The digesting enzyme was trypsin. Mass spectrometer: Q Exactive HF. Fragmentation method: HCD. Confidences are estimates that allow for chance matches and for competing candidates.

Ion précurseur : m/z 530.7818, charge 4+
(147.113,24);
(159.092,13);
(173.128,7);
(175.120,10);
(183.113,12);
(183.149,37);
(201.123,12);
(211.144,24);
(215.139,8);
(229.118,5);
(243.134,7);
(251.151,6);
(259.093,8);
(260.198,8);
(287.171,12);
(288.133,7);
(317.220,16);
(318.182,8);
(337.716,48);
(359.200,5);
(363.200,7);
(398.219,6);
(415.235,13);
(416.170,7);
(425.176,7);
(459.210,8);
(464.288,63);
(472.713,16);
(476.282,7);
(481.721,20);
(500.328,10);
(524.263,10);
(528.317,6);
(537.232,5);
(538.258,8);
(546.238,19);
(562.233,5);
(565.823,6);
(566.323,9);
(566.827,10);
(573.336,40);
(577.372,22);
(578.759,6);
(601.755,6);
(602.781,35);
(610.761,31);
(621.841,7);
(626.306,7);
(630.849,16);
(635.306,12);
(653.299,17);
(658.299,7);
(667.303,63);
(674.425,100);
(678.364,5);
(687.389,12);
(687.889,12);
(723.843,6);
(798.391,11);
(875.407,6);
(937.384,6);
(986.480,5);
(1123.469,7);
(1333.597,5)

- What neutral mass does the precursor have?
  2119.098 Da. Working: subtract the proton mass 1.00728 from the m/z, then multiply by 4.

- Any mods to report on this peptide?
  Yes. The peptide carries the following: oxidation on M5.

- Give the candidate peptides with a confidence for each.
  IPWHM(+15.99)GHSIEEIPIFGLK, 99%

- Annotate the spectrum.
  y1 = 147.113, y2 = 260.198, y3 = 317.220, y4 = 464.288, y5 = 577.372, y6 = 674.425, y6(2+) = 337.716, b2 = 211.144, b7 = 875.407, b8(2+) = 481.721, b9(2+) = 538.258, b10(2+) = 602.781, b11 = 1333.597, b11(2+) = 667.303, b12(2+) = 723.843, b8-H2O(2+) = 472.713, b11-H2O(2+) = 658.299, a2 = 183.149, SI-CO internal = 173.128, SI-H2O internal = 183.113, SI internal = 201.123, IE-CO internal = 215.139, IE internal = 243.134, EE internal = 259.093, IFG internal = 318.182, PIFG internal = 415.235, SIEE internal = 459.210, PIFGL internal = 528.317, immonium W = 159.092